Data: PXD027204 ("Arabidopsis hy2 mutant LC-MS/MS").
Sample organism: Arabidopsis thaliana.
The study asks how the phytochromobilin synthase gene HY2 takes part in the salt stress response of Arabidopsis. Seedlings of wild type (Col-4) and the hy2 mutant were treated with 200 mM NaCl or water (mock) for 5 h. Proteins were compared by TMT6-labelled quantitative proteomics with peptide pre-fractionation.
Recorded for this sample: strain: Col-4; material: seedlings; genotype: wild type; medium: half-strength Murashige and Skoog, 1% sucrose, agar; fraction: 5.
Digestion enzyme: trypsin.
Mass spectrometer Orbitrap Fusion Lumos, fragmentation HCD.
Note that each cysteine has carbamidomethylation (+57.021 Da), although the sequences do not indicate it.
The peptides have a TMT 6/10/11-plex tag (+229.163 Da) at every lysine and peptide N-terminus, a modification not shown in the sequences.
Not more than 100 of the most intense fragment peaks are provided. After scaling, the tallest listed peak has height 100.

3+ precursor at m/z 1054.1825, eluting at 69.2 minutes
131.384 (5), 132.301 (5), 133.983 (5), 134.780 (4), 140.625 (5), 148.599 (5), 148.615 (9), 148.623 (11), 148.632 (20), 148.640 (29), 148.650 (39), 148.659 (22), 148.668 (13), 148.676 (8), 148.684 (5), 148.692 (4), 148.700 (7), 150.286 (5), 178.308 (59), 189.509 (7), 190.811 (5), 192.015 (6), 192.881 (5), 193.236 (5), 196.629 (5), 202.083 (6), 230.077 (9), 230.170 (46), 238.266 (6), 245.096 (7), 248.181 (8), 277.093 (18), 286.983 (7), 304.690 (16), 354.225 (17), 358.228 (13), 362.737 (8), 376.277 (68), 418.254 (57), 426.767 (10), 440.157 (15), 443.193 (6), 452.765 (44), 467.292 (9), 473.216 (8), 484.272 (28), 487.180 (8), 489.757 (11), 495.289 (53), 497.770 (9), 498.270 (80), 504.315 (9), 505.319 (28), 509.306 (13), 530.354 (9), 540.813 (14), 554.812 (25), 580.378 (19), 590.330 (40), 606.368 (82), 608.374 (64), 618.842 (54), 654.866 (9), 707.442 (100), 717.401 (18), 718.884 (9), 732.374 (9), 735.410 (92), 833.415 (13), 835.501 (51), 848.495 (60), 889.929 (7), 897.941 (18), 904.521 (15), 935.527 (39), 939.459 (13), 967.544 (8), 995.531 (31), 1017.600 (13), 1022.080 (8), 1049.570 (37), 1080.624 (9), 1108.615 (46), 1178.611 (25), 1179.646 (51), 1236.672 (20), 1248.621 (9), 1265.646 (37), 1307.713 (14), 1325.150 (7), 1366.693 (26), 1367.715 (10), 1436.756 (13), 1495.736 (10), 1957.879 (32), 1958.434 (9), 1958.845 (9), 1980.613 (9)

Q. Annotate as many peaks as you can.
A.
y1 376.277
y2 505.319
y3 606.368
y4 735.410
y5 848.495
y6 935.527
y7 1049.570
y8 1178.611
y9 1265.646
y10 1366.693
y11 1495.736
b1 358.228
b2 495.289
b3 608.374
b3^2 304.690
b4 707.442
b4^2 354.225
b5 835.501
b5^2 418.254
b6 995.531
b6^2 498.270
b7 1108.615
b7^2 554.812
b8 1179.646
b8^2 590.330
b9 1236.672
b9^2 618.842
b10 1307.713
b11 1436.756
b11^2 718.884
b13^2 833.415
b14^2 897.941
y4-18 717.401
y9-17 1248.621
b6-17^2 489.757
b15-18^2 939.459
a2 467.292
a3 580.378
a7 1080.624
internal NS 202.083
internal ND 230.077
internal QCLA 473.216
cleaved tag 230.170

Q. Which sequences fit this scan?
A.
#1 QHLVQCLAGAENDETSENSLETEK: 90%

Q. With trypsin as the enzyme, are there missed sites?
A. None present.

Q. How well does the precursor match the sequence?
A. m/z calculated: 1054.1871. Resulting error: -4.4 ppm.